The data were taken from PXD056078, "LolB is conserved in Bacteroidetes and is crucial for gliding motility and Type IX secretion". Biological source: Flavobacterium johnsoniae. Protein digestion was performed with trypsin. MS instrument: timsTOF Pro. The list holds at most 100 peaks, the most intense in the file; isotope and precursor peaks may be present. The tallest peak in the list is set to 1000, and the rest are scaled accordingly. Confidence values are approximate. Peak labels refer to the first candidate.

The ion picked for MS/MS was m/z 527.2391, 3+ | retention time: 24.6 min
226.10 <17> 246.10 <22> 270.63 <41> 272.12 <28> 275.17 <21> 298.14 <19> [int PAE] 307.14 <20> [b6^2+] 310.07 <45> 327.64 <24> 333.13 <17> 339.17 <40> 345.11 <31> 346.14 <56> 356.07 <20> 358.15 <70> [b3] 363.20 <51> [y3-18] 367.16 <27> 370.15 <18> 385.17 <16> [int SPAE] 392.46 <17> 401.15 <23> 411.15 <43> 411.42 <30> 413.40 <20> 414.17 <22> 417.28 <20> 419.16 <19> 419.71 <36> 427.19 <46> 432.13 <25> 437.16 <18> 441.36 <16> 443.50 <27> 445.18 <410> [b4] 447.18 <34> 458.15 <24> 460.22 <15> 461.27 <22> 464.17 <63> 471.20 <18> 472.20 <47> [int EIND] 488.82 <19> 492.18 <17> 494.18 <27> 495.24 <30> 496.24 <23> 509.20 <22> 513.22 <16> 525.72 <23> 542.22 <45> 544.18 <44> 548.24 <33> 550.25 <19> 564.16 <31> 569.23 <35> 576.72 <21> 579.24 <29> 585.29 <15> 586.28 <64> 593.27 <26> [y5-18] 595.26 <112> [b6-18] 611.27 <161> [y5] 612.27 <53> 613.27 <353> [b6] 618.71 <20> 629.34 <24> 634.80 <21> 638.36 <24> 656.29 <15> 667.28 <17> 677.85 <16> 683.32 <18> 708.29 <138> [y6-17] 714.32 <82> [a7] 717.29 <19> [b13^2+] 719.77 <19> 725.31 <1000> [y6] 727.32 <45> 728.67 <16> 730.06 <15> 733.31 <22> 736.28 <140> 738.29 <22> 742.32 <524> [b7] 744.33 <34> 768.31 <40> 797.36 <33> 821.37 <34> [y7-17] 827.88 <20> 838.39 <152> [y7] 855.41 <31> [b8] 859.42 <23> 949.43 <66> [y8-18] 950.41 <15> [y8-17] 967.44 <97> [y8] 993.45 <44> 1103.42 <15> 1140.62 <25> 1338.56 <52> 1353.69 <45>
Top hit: GHYSPAEINDDFSK [99%]
Modifications: none
Precursor mass error: +0.3 ppm
Backbone bonds with an ion: 7 of 13
Order taken from the database: G1-Y3, P5-A6, D10-S13